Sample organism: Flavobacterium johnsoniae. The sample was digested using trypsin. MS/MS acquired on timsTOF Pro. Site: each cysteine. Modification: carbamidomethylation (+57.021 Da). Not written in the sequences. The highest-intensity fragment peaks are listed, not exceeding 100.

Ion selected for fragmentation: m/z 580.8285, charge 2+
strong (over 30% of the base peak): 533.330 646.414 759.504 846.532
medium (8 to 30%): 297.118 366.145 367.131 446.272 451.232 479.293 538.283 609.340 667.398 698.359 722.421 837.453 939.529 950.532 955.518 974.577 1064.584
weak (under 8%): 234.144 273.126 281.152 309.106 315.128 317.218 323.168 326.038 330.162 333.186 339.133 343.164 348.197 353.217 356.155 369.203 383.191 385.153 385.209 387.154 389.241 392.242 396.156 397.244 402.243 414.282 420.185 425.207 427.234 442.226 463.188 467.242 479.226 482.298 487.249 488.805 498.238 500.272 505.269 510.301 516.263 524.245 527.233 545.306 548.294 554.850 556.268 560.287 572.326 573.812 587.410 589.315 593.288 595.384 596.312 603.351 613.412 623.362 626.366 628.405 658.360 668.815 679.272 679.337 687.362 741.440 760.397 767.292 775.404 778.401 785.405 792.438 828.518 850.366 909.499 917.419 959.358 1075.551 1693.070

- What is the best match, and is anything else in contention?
  * EGQSLLSIVSK: 0.99

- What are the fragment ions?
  [(234.144, "y2"), (533.330, "y5"), (646.414, "y6"), (759.504, "y7"), (846.532, "y8"), (974.577, "y9"), (315.128, "b3"), (628.405, "y6-H2O"), (828.518, "y8-H2O"), (479.293, "y9-NH3^2"), (297.118, "b3-H2O"), (909.499, "b9-H2O"), (572.326, "precursor-NH3^2")]

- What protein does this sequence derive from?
  Membrane fusion protein, multidrug efflux system (SAMN05444388_101592, A0A1M5GW48), residues 243 to 253; number of other genes with the same peptide: 1.